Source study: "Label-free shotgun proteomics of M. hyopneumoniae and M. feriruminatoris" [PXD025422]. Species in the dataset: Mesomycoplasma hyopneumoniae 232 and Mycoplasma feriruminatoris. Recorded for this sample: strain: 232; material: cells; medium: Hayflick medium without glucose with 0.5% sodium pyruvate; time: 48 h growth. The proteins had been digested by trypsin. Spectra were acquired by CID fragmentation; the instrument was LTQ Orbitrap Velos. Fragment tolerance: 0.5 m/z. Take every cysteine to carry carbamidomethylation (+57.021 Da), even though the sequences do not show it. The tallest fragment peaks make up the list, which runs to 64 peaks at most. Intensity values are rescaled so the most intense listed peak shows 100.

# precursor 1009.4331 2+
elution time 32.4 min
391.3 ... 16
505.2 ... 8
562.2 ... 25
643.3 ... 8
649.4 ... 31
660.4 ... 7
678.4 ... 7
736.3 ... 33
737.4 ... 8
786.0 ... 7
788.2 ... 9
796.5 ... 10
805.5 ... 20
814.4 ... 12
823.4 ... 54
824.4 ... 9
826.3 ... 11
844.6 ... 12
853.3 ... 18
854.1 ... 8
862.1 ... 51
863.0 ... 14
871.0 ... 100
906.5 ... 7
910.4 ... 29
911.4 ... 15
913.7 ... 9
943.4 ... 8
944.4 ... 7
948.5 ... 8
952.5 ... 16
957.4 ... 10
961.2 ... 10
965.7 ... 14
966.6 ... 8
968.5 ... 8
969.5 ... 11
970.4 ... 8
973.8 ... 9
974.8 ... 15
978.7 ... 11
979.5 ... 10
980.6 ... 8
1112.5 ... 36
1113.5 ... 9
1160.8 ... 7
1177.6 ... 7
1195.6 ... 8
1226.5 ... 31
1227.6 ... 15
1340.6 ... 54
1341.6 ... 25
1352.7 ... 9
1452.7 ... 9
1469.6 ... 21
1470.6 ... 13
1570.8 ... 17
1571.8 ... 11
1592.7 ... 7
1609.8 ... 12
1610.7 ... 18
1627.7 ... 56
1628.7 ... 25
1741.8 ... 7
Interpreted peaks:
y4	505.2
y5 +G	562.2
y6 +S	649.4
y7 +S	736.3
y8 +S	823.4
y9 +S	910.4
y11 +N[Deamidated]S	1112.5
y12 +N	1226.5
y13 +N	1340.6
y14 +E	1469.6
y15 +T	1570.8
y15++	786.0
y16 +G	1627.7
y16++	814.4
y17++ +L	871.0
y18++ +Y	952.5
b3 +NYL	391.3
b6 +GTE	678.4
b8 +NN	906.5
b11 +N[Deamidated]SS	1195.6
y14-NH3	1452.7
y16-NH3	1610.7
y17-H2O++	862.1
y18-H2O++	943.4
b6-H2O	660.4
b11-H2O	1177.6
y16-H2O++ or y8-H2O	805.5
y7 isotope	737.4
y8 isotope	824.4
y9 isotope	911.4
y11 isotope	1113.5
y12 isotope	1227.6
y13 isotope	1341.6
y14 isotope	1470.6
y15 isotope	1571.8
y16 isotope	1628.7
Proposed peptides:
1. NYLGTENNN[Deamidated]SSSSSGTEQK (prob. 0.95)
Modifications: deamidation on N9; Chemical formula: C79H124N24O38; Precursor mass error: +0.4 ppm; Bond coverage: 14 of 18; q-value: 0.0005; Protein match: P146 adhesin like-protein, p97 paralog (p146, Q5ZZM3); Residues: 983-1001; Order not fixed by the main ion series: N9-S10, T16-K19